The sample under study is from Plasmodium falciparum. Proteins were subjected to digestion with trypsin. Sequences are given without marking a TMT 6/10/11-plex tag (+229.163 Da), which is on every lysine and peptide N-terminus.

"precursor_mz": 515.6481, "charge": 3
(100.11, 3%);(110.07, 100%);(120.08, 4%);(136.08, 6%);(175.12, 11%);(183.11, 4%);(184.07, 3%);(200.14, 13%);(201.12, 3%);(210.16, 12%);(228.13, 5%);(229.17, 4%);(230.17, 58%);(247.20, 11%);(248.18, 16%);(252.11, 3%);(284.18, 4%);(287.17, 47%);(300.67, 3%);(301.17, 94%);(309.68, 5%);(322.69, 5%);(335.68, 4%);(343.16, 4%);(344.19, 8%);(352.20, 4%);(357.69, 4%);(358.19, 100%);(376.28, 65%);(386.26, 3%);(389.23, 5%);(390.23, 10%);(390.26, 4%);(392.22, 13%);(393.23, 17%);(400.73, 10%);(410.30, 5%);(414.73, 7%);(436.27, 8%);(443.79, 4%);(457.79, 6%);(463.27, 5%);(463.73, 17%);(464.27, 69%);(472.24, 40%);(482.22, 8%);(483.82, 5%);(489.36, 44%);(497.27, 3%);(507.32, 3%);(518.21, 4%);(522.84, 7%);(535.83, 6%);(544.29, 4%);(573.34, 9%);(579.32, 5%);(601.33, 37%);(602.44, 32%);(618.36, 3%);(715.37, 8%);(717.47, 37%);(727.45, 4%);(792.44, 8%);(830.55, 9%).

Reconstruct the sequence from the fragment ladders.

For precursor m/z 515.6481 and charge 3+: neutral mass 1543.922 Da.

y ladder (C-terminus first), start = water + proton (19.018):
y1 376.28: +357.26 = K(+229.16)
y2 489.36: +113.08 = L/I
y3 602.44: +113.08 = L/I
y4 717.47: +115.03 = D
y5 830.55: +113.08 = L/I
Mass difference, last y ion to MH+: 714.38 = an unassigned stretch

b ladder from the N-terminus, baseline proton = 1.007:
b1 393.23: +392.22 = Y with the terminal +229.16
b2 464.27: +71.04 = A
b3 601.33: +137.06 = H
b4 715.37: +114.04 = N

Match = YAHNIDLIK, mass (calc.) = 1543.913 Da. Note that the steps do not separate L from I.

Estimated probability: 99%
Peak identities:
110.07	H immonium
358.19	b4 2+
301.17	b3 2+
464.27	b2
376.28	y1
230.17	whole tag
489.36	y2
472.24	b6 2+
601.33	b3
717.47	y4
602.44	y3
463.73	b6-NH3 2+
393.23	b1
200.14	int NI-CO
830.55	y5
573.34	a3
436.27	a2
715.37	b4
414.73	b5 2+
136.08	Y immonium
228.13	int NI
343.16	int NID
252.11	int HN